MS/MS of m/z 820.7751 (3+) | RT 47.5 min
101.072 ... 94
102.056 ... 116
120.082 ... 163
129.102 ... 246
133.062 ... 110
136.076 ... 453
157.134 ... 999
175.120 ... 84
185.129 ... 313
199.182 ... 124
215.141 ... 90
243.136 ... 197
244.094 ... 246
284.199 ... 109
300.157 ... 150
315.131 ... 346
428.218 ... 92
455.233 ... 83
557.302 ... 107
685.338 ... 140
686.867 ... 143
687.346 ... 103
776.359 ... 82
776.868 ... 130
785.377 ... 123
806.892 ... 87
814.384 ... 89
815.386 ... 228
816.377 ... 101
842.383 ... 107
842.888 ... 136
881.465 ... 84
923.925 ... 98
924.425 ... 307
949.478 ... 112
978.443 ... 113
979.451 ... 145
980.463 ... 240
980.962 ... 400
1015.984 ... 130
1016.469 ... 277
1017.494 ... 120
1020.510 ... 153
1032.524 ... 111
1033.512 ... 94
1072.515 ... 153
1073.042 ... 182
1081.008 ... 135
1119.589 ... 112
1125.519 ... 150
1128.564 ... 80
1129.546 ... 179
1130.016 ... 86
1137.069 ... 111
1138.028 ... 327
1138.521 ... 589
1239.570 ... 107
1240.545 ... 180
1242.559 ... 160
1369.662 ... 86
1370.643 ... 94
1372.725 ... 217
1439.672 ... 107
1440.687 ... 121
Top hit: ILGLAEVMNFPGVVAGDETMLRK
Est. probability: 0.90
Calculated monoisotopic mass: 2459.2916 Da
Mass error: +4.8 ppm
Stretches of unproven order: I1-G3, A5-F10, P11-V13, G16-K23
Peak assignments: imm(E) (102.06), imm(F) (120.08), y1-H2O (129.10), a2 (199.18), b3 (284.20), y13^2 (686.87), y8 (949.48), y9 (1020.51), y19^2 (1032.52), y10 (1119.59), y13 (1372.73)

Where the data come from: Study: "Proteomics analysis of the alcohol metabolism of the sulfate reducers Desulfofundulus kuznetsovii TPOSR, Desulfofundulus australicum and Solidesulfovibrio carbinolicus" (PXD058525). Experimental condition: material: cells; genotype: wild type; treatment: electron donor: methanol; dose: 20 mM; medium: sulfate basal medium with cobalt and vitamin B12; time: mid-exponential phase. Peptides were generated by digestion with trypsin. Instrument: Orbitrap Exploris 480 (fragmentation by HCD).